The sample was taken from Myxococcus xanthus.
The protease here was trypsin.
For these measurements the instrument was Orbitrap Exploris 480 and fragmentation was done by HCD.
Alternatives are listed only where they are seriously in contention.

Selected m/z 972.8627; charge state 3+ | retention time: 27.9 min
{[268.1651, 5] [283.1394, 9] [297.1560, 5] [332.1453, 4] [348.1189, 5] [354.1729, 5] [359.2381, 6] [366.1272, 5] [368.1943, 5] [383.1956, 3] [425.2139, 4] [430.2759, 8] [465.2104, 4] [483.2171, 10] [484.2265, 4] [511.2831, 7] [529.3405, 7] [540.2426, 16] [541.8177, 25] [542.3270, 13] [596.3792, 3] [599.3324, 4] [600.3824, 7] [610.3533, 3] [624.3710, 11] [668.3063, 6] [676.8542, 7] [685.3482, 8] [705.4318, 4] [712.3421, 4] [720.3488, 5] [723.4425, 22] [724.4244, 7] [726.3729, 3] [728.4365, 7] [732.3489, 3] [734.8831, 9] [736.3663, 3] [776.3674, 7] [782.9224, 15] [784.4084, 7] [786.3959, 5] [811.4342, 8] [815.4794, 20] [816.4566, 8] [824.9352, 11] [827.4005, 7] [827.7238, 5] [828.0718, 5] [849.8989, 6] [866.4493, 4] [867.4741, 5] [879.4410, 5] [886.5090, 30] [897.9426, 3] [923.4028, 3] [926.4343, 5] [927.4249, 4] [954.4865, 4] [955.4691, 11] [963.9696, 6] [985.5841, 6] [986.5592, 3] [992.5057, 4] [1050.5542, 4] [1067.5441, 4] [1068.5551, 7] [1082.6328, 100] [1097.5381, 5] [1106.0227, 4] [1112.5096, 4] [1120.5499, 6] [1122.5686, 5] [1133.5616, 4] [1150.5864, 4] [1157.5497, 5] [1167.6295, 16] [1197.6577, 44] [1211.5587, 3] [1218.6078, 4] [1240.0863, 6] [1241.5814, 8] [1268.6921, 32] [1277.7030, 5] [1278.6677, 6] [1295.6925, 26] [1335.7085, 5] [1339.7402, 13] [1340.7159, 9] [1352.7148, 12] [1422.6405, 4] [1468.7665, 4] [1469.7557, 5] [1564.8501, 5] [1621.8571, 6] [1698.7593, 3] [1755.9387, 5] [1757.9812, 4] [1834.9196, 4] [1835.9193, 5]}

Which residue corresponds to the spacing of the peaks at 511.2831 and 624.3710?
A residue mass of 113.0841, that of leucine or isoleucine (L/I), matches the observed gap of 113.0879.

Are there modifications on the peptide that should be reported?
Nope.

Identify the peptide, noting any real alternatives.
LVGPSGLVGSSNVQGPQAADPVASQAVAIAR
Posterior probability: 0.90

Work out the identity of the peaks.
y3 at 359.2381; y4 at 430.2759; y5 at 529.3405; y6 at 600.3824; y7 at 728.4365; y8 at 815.4794; y9 at 886.5090; y10 at 985.5841; y11 at 1082.6328; y11++ at 541.8177; y12 at 1197.6577; y12++ at 599.3324; y13 at 1268.6921; y14 at 1339.7402; y16 at 1564.8501; y16++ at 782.9224; y17 at 1621.8571; y17++ at 811.4342; b6 at 511.2831; b7 at 624.3710; b8 at 723.4425; b12 at 1068.5551; b13 at 1167.6295; b14 at 1295.6925; b15 at 1352.7148; b20 at 1834.9196; y18-H2O++ at 866.4493; b8-H2O at 705.4318; b12-H2O at 1050.5542; b14-H2O at 1277.7030; b14-NH3 at 1278.6677; b15-NH3 at 1335.7085; a7 at 596.3792; internal PVA at 268.1651; internal QGP at 283.1394; internal PQA at 297.1560; internal PQAA at 368.1943; internal PQAAD at 483.2171; b20 M+1 at 1835.9193

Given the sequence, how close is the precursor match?
Expected m/z 972.8561; deviation +6.8 ppm.

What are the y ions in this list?
y3, y4, y5, y6, y7, y8, y9, y10, y11, y12, y13, y14, y16 and y17.

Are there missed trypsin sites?
Count: 0.

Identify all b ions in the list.
b6, b7, b8, b12, b13, b14, b15 and b20.